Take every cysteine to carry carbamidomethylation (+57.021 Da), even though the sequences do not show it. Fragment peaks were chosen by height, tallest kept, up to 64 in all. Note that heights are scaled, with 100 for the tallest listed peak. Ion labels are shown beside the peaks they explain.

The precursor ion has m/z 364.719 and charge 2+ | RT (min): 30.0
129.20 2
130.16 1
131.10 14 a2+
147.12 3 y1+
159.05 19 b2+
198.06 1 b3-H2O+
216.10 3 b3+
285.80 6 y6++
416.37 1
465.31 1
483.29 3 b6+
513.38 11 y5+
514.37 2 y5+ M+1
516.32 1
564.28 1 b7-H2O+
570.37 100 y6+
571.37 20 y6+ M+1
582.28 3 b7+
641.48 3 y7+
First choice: SAGPAVVK [0.99]
Monoisotopic mass: 727.4228 Da; From protein: Small ribosomal subunit protein uS2 (rpsB, Q6MGY6); Protein's organism: Bdellovibrio bacteriovorus; Neutral mass: 727.423 Da; Order not fixed by the main ion series: P4-V6

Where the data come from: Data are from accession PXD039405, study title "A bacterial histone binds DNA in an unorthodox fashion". Experimental condition: organism: Bdellovibrio bacteriovorus; material: cells; extract: sucrose gradient top fraction (soluble cytosolic proteins); method: LTQ Orbitrap Velos, CID, 120 min stepped gradient. The protein sample was treated with trypsin for digestion. Spectra were acquired by CID fragmentation. Expect fragment mass errors of up to 0.5 m/z.